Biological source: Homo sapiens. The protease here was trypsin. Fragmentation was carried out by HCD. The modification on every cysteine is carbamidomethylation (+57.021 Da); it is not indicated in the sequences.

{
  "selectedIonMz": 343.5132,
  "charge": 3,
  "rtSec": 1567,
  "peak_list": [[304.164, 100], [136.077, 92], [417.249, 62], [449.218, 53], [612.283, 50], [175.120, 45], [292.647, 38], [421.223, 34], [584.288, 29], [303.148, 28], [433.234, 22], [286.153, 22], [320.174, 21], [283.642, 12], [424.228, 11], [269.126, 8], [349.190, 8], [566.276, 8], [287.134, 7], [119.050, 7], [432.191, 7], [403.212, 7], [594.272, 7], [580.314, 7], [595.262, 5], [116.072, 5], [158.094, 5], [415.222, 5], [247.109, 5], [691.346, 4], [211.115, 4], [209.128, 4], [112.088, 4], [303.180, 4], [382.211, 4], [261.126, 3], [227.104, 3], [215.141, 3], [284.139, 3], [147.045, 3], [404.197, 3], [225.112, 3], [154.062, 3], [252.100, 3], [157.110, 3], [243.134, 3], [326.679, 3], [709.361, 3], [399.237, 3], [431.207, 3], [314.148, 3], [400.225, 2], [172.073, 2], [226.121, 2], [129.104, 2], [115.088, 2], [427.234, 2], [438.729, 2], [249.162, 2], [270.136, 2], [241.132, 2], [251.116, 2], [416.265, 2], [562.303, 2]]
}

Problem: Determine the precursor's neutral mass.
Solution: It comes to 1027.518 Da, via (m/z − 1.00728) × 3.

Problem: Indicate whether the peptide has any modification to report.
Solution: Yes, modified as follows: deamidation on Q6.

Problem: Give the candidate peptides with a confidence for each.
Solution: YREYLQ(deam)R
Conf.: very high, 99%
Could also be: none in contention

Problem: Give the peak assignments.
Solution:
112.088,imm. R-NH3
136.077,imm. Y
157.110,y1-H2O
158.094,y1-NH3
175.120,y1
209.128,y3++
215.141,int. LQ(deam)-CO
225.112,b3++
243.134,int. LQ(deam)
286.153,y2-H2O
287.134,y2-NH3
303.148,b2-NH3
304.164,y2
320.174,b2
399.237,y3-H2O
400.225,y3-NH3
417.249,y3
421.223,a3
424.228,y6-H2O++
431.207,b3-H2O
432.191,b3-NH3
433.234,y6++
449.218,b3
562.303,y4-H2O
580.314,y4
584.288,a4
594.272,b4-H2O
595.262,b4-NH3
612.283,b4
691.346,y5-H2O
709.361,y5

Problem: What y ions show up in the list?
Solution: y1, y2, y3, y4, y5 and y6.

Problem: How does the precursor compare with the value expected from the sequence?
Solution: Using the theoretical m/z of 343.5102, one obtains an error of +8.8 ppm.